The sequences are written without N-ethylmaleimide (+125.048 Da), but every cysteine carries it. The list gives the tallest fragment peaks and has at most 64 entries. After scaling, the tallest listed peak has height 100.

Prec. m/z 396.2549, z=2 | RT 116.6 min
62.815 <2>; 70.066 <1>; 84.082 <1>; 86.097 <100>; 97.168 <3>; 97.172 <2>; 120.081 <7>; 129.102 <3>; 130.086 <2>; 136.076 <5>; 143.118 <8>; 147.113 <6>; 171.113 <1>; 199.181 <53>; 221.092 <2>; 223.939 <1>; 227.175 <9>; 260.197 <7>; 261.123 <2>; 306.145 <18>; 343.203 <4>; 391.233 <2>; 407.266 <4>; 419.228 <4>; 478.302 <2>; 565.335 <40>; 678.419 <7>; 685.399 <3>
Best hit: LISAFIK (confident)
Modified residues: none
Elemental formula: C39H66N8O9
Precursor error: -0.0 ppm
Explained intensity: 88%
Bond coverage: 6 of 6
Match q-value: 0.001
Protein: Exportin-2 (Cse1, Q9XZU1)
Neutral mass: 790.495 Da
Stretches of unproven order: none
Peaks accounted for: 84.082 K-NH3 immonium | 86.097 L/I immonium | 120.081 F immonium | 129.102 y1-H2O | 130.086 y1-NH3 | 147.113 y1 | 199.181 a2 | 227.175 b2 | 260.197 y2 | 306.145 int(SAF) | 407.266 y3 | 419.228 int(ISAF) | 478.302 y4 | 565.335 y5 | 678.419 y6

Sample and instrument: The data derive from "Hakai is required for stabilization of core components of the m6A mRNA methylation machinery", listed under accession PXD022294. Source organism: Drosophila melanogaster. The sample: strain: S2R+; material: cells; genotype: control knockdown (lacZ dsRNA). Cleaved with trypsin. Tandem mass spectra were obtained on Q Exactive Plus by means of HCD fragmentation.